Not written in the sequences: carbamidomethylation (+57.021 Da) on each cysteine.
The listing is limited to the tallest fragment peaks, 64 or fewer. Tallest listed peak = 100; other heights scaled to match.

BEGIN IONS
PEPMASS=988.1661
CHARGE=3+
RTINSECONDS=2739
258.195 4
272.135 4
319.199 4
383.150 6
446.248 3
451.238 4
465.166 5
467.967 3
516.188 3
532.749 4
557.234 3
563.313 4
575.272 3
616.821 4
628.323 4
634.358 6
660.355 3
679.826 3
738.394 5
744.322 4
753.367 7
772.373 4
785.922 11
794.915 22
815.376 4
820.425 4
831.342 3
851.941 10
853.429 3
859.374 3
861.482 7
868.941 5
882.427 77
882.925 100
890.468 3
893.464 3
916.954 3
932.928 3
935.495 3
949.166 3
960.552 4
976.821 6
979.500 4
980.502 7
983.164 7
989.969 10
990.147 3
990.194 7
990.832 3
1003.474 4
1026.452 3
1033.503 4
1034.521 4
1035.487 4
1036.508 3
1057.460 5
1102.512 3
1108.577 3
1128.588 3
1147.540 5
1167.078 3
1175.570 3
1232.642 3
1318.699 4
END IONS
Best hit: GPMFLSDTAININPSSEDLVNIALMTAK
Match probability: 0.90
Mods: none | Calculated monoisotopic mass: 2961.4827 Da | Intensity explained: 16% | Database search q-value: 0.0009
Ion assignments:
- 319.199: y3
- 563.313: y5
- 634.358: y6
- 861.482: y8
- 960.552: y9
- 794.915: y15(2+)
- 851.941: y16(2+)
- 1033.503: b10
- 1147.540: b11
- 785.922: y15-H2O(2+)

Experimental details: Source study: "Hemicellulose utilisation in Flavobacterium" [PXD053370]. The sample material stems from Flavobacterium sp. F52. Sample details: strain: DSM2064 (UW101); material: whole cells; medium: minimal A medium with xyloglucan. Peptides were generated by digestion with trypsin. Mass spectrometer used: Orbitrap Fusion.